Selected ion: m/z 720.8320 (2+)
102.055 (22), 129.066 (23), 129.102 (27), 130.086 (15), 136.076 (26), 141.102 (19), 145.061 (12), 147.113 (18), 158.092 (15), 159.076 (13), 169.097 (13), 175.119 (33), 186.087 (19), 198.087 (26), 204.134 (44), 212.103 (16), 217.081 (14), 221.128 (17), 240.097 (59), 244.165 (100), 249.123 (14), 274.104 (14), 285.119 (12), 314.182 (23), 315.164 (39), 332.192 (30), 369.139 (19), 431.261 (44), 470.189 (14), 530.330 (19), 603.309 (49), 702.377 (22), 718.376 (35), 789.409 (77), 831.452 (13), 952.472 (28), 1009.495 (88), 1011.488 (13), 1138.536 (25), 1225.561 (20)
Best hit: GSASEGYSVAEVER (99%)
Modified residues: none | Elemental formula: C59H93N17O25 | Matched intensity: 42% | Backbone bonds with an ion: 9 of 13 | Protein match: Uncharacterized protein (D9Q98_007998, A0A9D4YTV4) | Species: Chlorella vulgaris | Observed mass: 1439.649 Da
Peak labels:
102.055 22 imm. E
129.066 23 ?
129.102 27 ?
130.086 15 ?
136.076 26 imm. Y
141.102 19 ?
145.061 12 b2
147.113 18 ?
158.092 15 y1-17
159.076 13 ?
169.097 13 ?
175.119 33 y1
186.087 19 ?
198.087 26 b3-18
204.134 44 ?
212.103 16 ?
217.081 14 ?
221.128 17 ?
240.097 59 ?
244.165 100 ?
249.123 14 ?
274.104 14 int. SEG
285.119 12 b4-18
314.182 23 ?
315.164 39 ?
332.192 30 ?
369.139 19 ?
431.261 44 ?
470.189 14 ?
530.330 19 ?
603.309 49 y5
702.377 22 y6
718.376 35 ?
789.409 77 y7
831.452 13 ?
952.472 28 y8
1009.495 88 y9
1011.488 13 ?
1138.536 25 y10
1225.561 20 y11

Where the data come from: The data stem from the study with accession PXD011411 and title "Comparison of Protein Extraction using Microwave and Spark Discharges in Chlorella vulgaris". The sample was sourced from Chlorella vulgaris. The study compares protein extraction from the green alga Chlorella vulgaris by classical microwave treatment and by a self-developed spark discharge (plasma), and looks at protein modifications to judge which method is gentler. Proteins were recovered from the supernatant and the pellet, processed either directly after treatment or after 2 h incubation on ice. Digestion: trypsin. The spectra come from Q Exactive, and fragmentation was by HCD.